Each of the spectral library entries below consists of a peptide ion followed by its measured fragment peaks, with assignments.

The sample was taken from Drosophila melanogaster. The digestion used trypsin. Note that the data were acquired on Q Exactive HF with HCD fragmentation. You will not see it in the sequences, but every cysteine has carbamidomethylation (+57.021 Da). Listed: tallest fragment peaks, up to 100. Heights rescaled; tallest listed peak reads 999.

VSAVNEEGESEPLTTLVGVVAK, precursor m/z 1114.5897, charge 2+
154.225 (33)
164.726 (27)
169.097 (110) "b2-H2O+"
171.112 (34) "internal AV"
187.108 (51) "b2+"
214.119 (45) "internal VN"
216.098 (29) "internal NE-CO"
218.149 (147) "y2+"
226.082 (31) "internal NE-H2O"
239.107 (27)
240.134 (515) "b3-H2O+"
244.092 (195) "internal NE"
256.166 (42) "internal VGV"
258.146 (242) "b3+"
285.157 (26) "internal AVN"
298.139 (30)
302.760 (83)
312.191 (32) "internal PLT"
317.218 (261) "y3+"
320.161 (51)
329.219 (162) "a4+"
343.161 (123) "internal VNE"
354.179 (47)
357.213 (103) "b4+"
358.160 (30)
372.191 (29) "internal SAVN"
373.136 (128) "internal NEE"
395.228 (29)
414.789 (38)
416.284 (47) "y4+"
426.234 (39)
438.201 (29)
454.233 (165) "b5-NH3+"
471.257 (37) "b5+"
472.202 (36) "internal VNEE"
473.239 (38)
473.309 (496) "y5+"
483.220 (100)
484.211 (50)
501.230 (105)
508.315 (44)
514.182 (28)
526.322 (35) "internal PLTTL"
555.275 (38)
572.377 (185) "y6+"
582.293 (34) "b6-H2O+"
583.274 (118) "b6-NH3+"
600.297 (52) "b6+"
613.256 (45)
625.391 (109) "internal PLTTLV"
630.271 (44)
638.348 (28)
644.307 (32)
682.419 (39)
684.333 (28)
685.462 (107) "y7+"
712.315 (45) "b7-NH3+"
753.494 (31)
758.184 (38)
769.339 (30) "b8-NH3+"
774.407 (31)
781.482 (147)
786.357 (29) "b8+"
786.513 (113) "y8+"
799.300 (27)
823.451 (28)
841.465 (42)
880.548 (45)
887.554 (121) "y9+"
888.546 (48)
915.411 (54) "b9+"
970.525 (26)
983.448 (28)
985.415 (33) "b10-NH3+"
1079.691 (26) "y11-H2O+"
1097.439 (44)
1097.695 (999) "y11+"
1131.465 (30) "b11+"
1226.742 (193) "y12+"
1257.562 (35)
1264.633 (47)
1295.751 (30) "y13-H2O+"
1313.769 (492) "y13+"
1325.614 (41)
1328.604 (43)
1375.622 (27)
1392.659 (44)
1438.714 (36)
1442.802 (42) "y14+"
1443.804 (85)
1456.666 (43)
1481.802 (41) "y15-H2O+"
1499.839 (553) "y15+"
1500.816 (377)
1501.839 (109)
1610.873 (49) "y16-H2O+"
1628.870 (291) "y16+"
1630.859 (54)
1757.900 (124) "y17+"
1871.960 (156) "y18+"
Match confidence: very strong, 99%

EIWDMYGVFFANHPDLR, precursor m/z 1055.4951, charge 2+
147.113 (117)
159.092 (332) "immonium W"
164.774 (88)
171.113 (166)
175.118 (122) "y1+"
181.097 (134)
199.108 (328)
215.139 (193) "a2+"
216.138 (118)
219.854 (74)
219.895 (999)
228.134 (100)
234.144 (164)
243.131 (84) "b2+"
245.815 (80)
268.235 (82)
273.881 (84)
285.155 (206)
288.203 (732) "y2+"
294.181 (96)
302.112 (312)
349.173 (115)
411.197 (107) "b3-H2O+"
500.287 (340) "y4+"
507.240 (336)
526.230 (118) "b4-H2O+"
541.297 (100)
544.243 (126) "b4+"
606.308 (173)
608.307 (114) "y10++"
670.413 (127)
751.396 (114) "y6+"
822.415 (142) "y7+"
852.480 (123)
895.354 (104) "b7+"
908.486 (352)
910.476 (134)
911.467 (160)
960.481 (130)
969.490 (156) "y8+"
970.476 (106)
1047.485 (117)
1058.543 (139)
1059.555 (148)
1116.555 (481) "y9+"
1133.615 (174)
1134.603 (135)
1165.564 (88)
1206.617 (115)
1215.638 (97) "y10+"
1228.669 (151)
1247.717 (137)
1272.641 (652) "y11+"
1435.706 (352) "y12+"
1439.058 (100)
1501.753 (110)
1502.747 (119)
1665.804 (157)
1682.813 (111)
1815.971 (193)
Match confidence: very strong, 99%

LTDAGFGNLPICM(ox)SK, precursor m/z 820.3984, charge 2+
120.081 (261) "immonium F"
126.180 (42)
126.212 (39)
129.102 (132) "y1-H2O+"
130.086 (46) "y1-NH3+"
133.065 (73)
136.076 (151)
147.113 (126) "y1+"
148.818 (32)
154.246 (42)
157.098 (40)
164.727 (36)
175.119 (145)
183.076 (44)
187.144 (59) "a2+"
195.077 (39)
197.128 (57) "b2-H2O+"
200.103 (42)
212.104 (35)
215.140 (161) "b2+"
218.536 (999)
218.557 (44)
232.140 (52)
233.164 (49)
234.144 (34) "y2+"
237.123 (38)
241.084 (57)
243.134 (47)
244.093 (53) "internal DAG"
244.165 (43)
259.075 (38)
265.121 (35)
274.120 (49)
280.165 (56)
288.201 (32)
298.176 (69)
302.768 (52)
303.584 (38)
312.154 (58) "b3-H2O+"
330.166 (139) "b3+"
361.836 (32)
381.180 (55) "y3+"
391.164 (37) "internal DAGF"
401.197 (40) "b4+"
419.365 (50)
419.426 (61)
477.208 (52)
512.275 (61)
514.729 (46)
541.211 (205) "y4+"
560.276 (52)
603.373 (35)
604.312 (33)
617.275 (264)
632.286 (55)
663.826 (38)
664.337 (631)
687.349 (376) "y6-CH4SO+"
716.349 (54)
751.349 (657) "y6+"
756.923 (63)
788.889 (81)
800.421 (51)
801.401 (45)
817.382 (61)
832.447 (183)
833.447 (201)
864.430 (150) "y7+"
888.506 (135)
971.494 (168) "y9-CH4SO+"
978.469 (54) "y8+"
1035.496 (169) "y9+"
1045.503 (139)
1051.565 (61)
1105.759 (38)
1118.552 (49)
1144.572 (68)
1175.584 (127) "y11-CH4SO+"
1182.547 (42) "y10+"
1239.583 (138) "y11+"
1441.729 (44)
1448.771 (41)
1677.460 (154)
1677.920 (53)
Match confidence: very strong, 99%

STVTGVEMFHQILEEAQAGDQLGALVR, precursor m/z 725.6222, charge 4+
200.104 (43) "internal AQ"
201.123 (105) "internal TV"
215.140 (23) "internal LE-CO"
218.872 (357)
225.122 (27) "internal LE-H2O"
240.135 (23)
241.082 (36) "internal EE-H2O"
242.150 (42) "internal QI"
243.133 (83) "internal LE"
244.093 (88) "internal DQ"
259.091 (40) "internal EE"
261.122 (23)
270.145 (261) "b3-H2O+"
271.143 (22) "internal AQA"
274.187 (67) "y2+"
274.437 (23)
288.155 (26) "b3+"
301.114 (26) "internal GDQ"
311.136 (32) "internal EAQ-H2O"
312.119 (23) "internal EEA-H2O"
329.145 (31) "internal EAQ"
330.128 (29) "internal EEA"
343.124 (23)
353.183 (28)
355.126 (37)
371.190 (29) "b4-H2O+"
372.178 (61) "internal LEE"
387.271 (115) "y3+"
389.202 (94) "b4+"
414.195 (26) "internal GDQL"
428.217 (27) "b5-H2O+"
442.196 (34)
443.211 (24) "internal LEEA"
458.308 (117) "y4+"
464.145 (32)
509.272 (25)
515.244 (35)
515.331 (999) "y5+"
527.283 (24) "b6-H2O+"
555.305 (25) "y11-H2O++"
621.326 (23)
628.417 (309) "y6+"
629.314 (35)
652.326 (24)
657.318 (33) "b12-NH3++"
665.817 (35) "b12++"
689.405 (81)
707.845 (23)
708.344 (27)
713.363 (41) "b13-H2O++"
739.444 (118) "y7-NH3+"
740.433 (30)
750.377 (22)
756.478 (238) "y7+"
773.482 (25)
786.358 (25)
787.370 (26) "b8-H2O+"
802.491 (39)
829.373 (25)
842.408 (26) "b15-H2O++"
843.392 (25)
871.513 (233) "y8+"
872.500 (88)
873.524 (129)
899.455 (59)
911.509 (30) "y9-NH3+"
928.524 (593) "y9+"
930.516 (31)
942.440 (84) "b17-NH3++"
982.526 (28) "y10-NH3+"
999.562 (394) "y10+"
1011.496 (27)
1028.489 (39)
1043.496 (92)
1045.510 (23)
1055.518 (43)
1069.652 (139)
1070.642 (76)
1089.488 (27) "b10+"
1110.594 (34) "y11-NH3+"
1127.604 (96) "y11+"
1156.580 (80)
1157.560 (88)
1184.573 (37) "b22-NH3++"
1198.646 (25) "y12+"
1217.537 (25)
1218.585 (24)
1228.574 (36)
1256.629 (25)
1285.618 (81)
1313.588 (30)
1314.627 (28)
1315.602 (26)
1330.643 (107) "b12+"
1331.671 (24)
1384.678 (37)
1414.674 (56)
1443.731 (69) "b13+"
1716.451 (86)
1716.999 (66)
Match confidence: very strong, 99%

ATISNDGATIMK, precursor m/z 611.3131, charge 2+
86.097 (999) "immonium L/I"
100.076 (92)
101.071 (30)
108.762 (16)
110.060 (20)
110.063 (20)
110.072 (290)
120.081 (110)
121.359 (18)
122.295 (15)
127.087 (72)
129.103 (162) "y1-H2O+"
130.086 (104) "y1-NH3+"
136.076 (166)
141.102 (274)
143.118 (41)
145.097 (173) "a2+"
147.113 (183) "y1+"
153.102 (20)
155.082 (66) "b2-H2O+"
155.118 (31)
156.076 (19)
169.098 (109)
171.113 (24)
173.092 (178) "b2+"
173.128 (86) "internal IS-CO"
175.119 (128)
181.096 (20)
183.114 (26) "internal IS-H2O"
186.123 (22)
187.144 (154) "internal TI-CO"
195.784 (18)
197.128 (34) "internal TI-H2O"
201.123 (143) "internal IS"
203.122 (25)
213.032 (19)
213.161 (21)
215.139 (67) "internal TI"
219.116 (114)
219.567 (311)
222.657 (24)
226.119 (26)
227.067 (16)
231.115 (20)
233.165 (33)
238.118 (17)
240.135 (32)
247.111 (21)
249.157 (25)
255.146 (25)
258.146 (22)
261.158 (22)
268.165 (153) "b3-H2O+"
272.173 (20)
274.399 (21)
278.153 (116) "y2+"
294.180 (21)
295.186 (24)
329.179 (19)
355.071 (118)
356.070 (108)
357.066 (18)
360.195 (21)
391.237 (42) "y3+"
458.222 (19)
488.264 (109)
492.285 (69) "y4+"
520.264 (17)
533.267 (39)
533.776 (18)
602.287 (22)
620.347 (161) "y6+"
623.283 (20)
624.265 (24)
641.292 (26) "b7-H2O+"
653.295 (23)
661.300 (89)
685.292 (31)
686.387 (64)
735.369 (117) "y7+"
736.364 (58)
824.444 (19)
831.383 (23) "b9+"
845.405 (20)
846.405 (24)
849.420 (138) "y8+"
850.408 (62)
862.415 (28)
863.391 (24)
919.426 (29) "y9-NH3+"
936.442 (402) "y9+"
943.471 (21)
960.422 (42)
976.475 (38)
1049.530 (83) "y10+"
Match confidence: very strong, 99%

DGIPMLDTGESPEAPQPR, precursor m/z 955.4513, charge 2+
136.076 (572)
147.113 (43)
153.103 (134)
154.334 (38)
156.077 (53)
175.119 (217) "y1+"
191.118 (44)
195.743 (28)
199.180 (39)
201.105 (174)
202.089 (28)
215.139 (30)
219.113 (44)
227.103 (71)
227.174 (54)
229.100 (230)
235.109 (41)
243.134 (41)
249.160 (526)
252.108 (42)
260.197 (219)
261.158 (132)
272.172 (72) "y2+"
274.188 (792)
274.409 (47)
277.154 (540)
286.139 (39) "b3+"
302.771 (141)
316.115 (36)
332.098 (33)
332.196 (66)
340.187 (74)
342.182 (100)
367.195 (36)
374.238 (36)
382.176 (37)
385.207 (131)
389.213 (66)
417.045 (34)
417.781 (129)
424.220 (248)
457.210 (279) "internal PMLD"
470.299 (36)
486.294 (901)
495.254 (41)
497.283 (290) "y4+"
568.321 (149) "y5+"
599.382 (31)
611.380 (47)
630.332 (48)
636.332 (34)
681.319 (197)
737.329 (41)
754.189 (35)
754.344 (34)
759.547 (72)
794.419 (375) "y7+"
803.878 (48) "y15-H2O++"
810.365 (125)
812.893 (236) "y15++"
870.482 (43)
871.478 (48)
881.449 (355) "y8+"
903.383 (54)
938.430 (70)
939.410 (40)
940.402 (36)
1010.490 (52) "y9+"
1032.538 (40)
1052.469 (67)
1067.515 (311) "y10+"
1069.502 (43)
1096.662 (999)
1100.570 (43)
1109.491 (608)
1132.573 (51)
1168.563 (352) "y11+"
1272.554 (393)
1275.609 (49)
1283.591 (325) "y12+"
1343.582 (213)
1344.586 (229)
1375.651 (52)
1396.681 (252) "y13+"
1474.729 (67)
1475.732 (72)
1490.651 (202)
1527.721 (47) "y14+"
1624.771 (231) "y15+"
1625.754 (60)
1671.060 (128)
1689.852 (50)
1766.824 (55)
Match confidence: very strong, 99%